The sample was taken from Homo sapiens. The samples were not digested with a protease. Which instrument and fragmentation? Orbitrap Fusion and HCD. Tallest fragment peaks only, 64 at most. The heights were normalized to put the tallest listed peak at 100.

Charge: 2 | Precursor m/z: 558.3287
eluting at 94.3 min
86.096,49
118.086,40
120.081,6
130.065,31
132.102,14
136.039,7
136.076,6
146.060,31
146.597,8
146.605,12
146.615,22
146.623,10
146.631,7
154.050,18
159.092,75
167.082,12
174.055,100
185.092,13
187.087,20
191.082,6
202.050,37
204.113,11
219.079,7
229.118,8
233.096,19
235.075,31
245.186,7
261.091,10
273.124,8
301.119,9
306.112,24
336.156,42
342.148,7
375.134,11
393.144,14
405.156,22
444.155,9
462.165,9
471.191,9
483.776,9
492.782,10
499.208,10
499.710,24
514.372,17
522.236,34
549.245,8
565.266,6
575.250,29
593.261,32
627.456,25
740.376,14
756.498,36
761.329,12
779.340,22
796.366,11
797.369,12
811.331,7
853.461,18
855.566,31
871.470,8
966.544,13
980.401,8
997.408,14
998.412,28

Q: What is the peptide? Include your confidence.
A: EMVELRILL
Assignment confidence: confident
Other contenders: n/a

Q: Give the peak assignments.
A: immonium L/I 86.10; y6 756.50; y7 855.57; y5 627.46; a2 233.10; b7-H2O 853.46; y4 514.37; b6-H2O 740.38; y1 132.10; b8-H2O 966.54; b8++ 492.78; b2 261.09; b8-H2O++ 483.78; b4-H2O 471.19; b7 871.47; y2 245.19; b3-H2O 342.15